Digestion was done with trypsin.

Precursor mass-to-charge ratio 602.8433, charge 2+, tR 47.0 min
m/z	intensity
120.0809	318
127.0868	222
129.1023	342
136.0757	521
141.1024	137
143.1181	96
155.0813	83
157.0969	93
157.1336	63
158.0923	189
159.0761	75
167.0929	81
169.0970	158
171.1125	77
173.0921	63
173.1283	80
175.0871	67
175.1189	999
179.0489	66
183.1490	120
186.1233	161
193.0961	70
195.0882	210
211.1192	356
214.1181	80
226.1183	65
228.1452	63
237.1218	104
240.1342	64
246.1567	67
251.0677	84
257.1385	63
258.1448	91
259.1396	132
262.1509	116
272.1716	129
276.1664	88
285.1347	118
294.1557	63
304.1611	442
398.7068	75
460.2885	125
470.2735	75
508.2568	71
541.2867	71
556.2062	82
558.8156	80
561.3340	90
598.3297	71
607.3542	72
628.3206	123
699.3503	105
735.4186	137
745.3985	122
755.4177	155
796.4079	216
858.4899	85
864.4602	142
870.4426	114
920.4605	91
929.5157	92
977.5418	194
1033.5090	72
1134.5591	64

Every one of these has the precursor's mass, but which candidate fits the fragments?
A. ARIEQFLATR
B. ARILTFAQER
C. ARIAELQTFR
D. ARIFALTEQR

Candidate A. Matched b and y ions: 13 for A, 5 for B, 4 for C and 4 for D.

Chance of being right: 99%
Matched peaks: 120.0809 [Imm-F], 158.0923 [y1-NH3+], 175.1189 [y1+], 211.1192 [b2-NH3+], 228.1452 [b2+], 259.1396 [y2-NH3+], 276.1664 [y2+], 460.2885 [y4+], 470.2735 [b4+], 558.8156 [y9-NH3++], 598.3297 [b5+], 607.3542 [y5+], 735.4186 [y6+], 745.3985 [b6+], 858.4899 [b7+], 864.4602 [y7+], 929.5157 [b8+], 977.5418 [y8+]